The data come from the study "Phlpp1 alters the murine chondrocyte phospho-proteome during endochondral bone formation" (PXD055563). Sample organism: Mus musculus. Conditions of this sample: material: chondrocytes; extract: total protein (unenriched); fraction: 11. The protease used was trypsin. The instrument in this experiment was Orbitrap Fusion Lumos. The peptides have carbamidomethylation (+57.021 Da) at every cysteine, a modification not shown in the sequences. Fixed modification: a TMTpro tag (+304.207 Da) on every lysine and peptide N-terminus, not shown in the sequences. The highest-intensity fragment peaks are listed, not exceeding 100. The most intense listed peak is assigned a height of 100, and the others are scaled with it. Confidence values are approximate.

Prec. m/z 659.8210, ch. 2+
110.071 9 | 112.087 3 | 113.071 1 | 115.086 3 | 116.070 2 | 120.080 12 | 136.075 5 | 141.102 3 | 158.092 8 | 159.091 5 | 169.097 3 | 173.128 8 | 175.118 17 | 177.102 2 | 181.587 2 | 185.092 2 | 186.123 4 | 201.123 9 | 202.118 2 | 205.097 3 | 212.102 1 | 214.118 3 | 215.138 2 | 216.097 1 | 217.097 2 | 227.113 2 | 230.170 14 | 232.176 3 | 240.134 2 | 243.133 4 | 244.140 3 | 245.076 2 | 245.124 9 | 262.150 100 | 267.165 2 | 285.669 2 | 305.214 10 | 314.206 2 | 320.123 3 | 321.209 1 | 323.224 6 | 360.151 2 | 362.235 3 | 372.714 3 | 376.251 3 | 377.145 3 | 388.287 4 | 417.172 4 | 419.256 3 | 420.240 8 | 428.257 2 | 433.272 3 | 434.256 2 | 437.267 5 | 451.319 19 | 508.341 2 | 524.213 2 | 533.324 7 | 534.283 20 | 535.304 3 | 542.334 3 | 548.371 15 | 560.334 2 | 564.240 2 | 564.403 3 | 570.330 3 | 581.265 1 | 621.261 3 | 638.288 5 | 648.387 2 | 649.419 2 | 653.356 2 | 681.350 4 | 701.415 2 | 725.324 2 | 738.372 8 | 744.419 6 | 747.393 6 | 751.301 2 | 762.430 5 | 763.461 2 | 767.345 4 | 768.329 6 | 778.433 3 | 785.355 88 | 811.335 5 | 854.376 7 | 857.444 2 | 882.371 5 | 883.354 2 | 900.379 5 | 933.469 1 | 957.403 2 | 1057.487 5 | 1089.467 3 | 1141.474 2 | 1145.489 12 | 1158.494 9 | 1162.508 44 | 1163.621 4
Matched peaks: 175.118 (y1+); 262.150 (y2+); 581.265 (y5+); 638.288 (y6+); 785.355 (y7+); 900.379 (y8+); 957.403 (y9+); 362.235 (b1+); 419.256 (b2+); 534.283 (b3+); 681.350 (b4+); 738.372 (b5+); 1057.487 (b8+); 158.092 (y1-NH3+); 244.140 (y2-H2O+); 245.124 (y2-NH3+); 360.151 (y3-NH3+); 417.172 (y4-NH3+); 564.240 (y5-NH3+); 621.261 (y6-NH3+); 767.345 (y7-H2O+); 768.329 (y7-NH3+); 882.371 (y8-H2O+); 883.354 (y8-NH3+); 653.356 (a4+); 177.102 (internal-FG-CO); 205.097 (internal-FG); 320.123 (internal-GN(+0.98)F); 377.145 (internal-GN(+0.98)FG); 112.087 (R-NH3 immonium); 120.080 (F immonium); 305.214 (whole tag)
Ranking:
  GGN(+0.98)FGFGDSR, secure
Modifications: deamidation on N3; Calculated monoisotopic mass: 1317.6274 Da; Precursor mass error: +0.0 ppm; Intensity explained: 52%; Backbone bonds with an ion: 7 of 9; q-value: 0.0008; From protein: Heterogeneous nuclear ribonucleoproteins A2/B1 (Hnrnpa2b1, O88569); Precursor neutral mass: 1317.627 Da; Stretches of unproven order: F6-D8